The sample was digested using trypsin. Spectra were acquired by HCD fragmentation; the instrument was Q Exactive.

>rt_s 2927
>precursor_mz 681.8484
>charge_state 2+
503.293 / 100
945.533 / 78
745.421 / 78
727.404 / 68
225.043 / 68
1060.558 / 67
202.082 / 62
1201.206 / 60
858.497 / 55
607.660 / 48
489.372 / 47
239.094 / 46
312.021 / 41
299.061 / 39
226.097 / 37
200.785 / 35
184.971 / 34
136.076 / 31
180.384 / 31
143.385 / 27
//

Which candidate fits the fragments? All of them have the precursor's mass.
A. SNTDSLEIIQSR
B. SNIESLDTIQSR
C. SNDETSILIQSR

A. The matched b and y ions number 6 for A, 2 for B and 2 for C.

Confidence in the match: almost certain
Peak assignments:
503.293,y4
945.533,y8
745.421,y6
727.404,y6-H2O
1060.558,y9
202.082,b2
858.497,y7